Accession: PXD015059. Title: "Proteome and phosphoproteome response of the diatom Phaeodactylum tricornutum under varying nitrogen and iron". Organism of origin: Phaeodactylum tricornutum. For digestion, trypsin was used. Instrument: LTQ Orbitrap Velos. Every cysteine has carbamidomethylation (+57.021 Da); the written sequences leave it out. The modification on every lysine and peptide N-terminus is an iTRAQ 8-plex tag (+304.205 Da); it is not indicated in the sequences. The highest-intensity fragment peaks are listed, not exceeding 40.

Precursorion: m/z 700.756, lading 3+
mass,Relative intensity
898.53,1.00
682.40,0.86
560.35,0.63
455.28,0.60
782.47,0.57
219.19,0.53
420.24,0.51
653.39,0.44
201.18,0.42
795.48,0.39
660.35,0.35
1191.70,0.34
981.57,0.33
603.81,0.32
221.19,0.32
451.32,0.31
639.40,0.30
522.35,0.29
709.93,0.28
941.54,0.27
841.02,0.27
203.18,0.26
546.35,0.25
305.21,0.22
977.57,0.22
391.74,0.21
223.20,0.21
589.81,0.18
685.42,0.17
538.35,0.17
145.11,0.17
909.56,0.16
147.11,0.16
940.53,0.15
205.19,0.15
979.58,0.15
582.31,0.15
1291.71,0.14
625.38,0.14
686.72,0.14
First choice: DGKPIWLGSSK
Reliability: 99%
Close rivals: none in contention
PTMs: only the fixed ones | Elemental formula: C75[13C]21H158N23[15N]3O25 | Monoisotopic mass: 2099.2507 Da | Share of listed intensity explained: 44% | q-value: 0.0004 | Organism: Phaeodactylum tricornutum | Neutral mass: 2099.246 Da | Residues the ladder does not order: G2-K3, P4-I5
Matched peaks: 305.21 whole tag | 420.24 b1 | 451.32 y1 | 455.28 b3(2+) | 538.35 y2 | 560.35 b5(2+) | 625.38 y3 | 653.39 b6(2+) | 682.40 y4 | 709.93 b7(2+) | 795.48 y5 | 841.02 y10(2+) | 909.56 b3 | 981.57 y6 | 1191.70 y8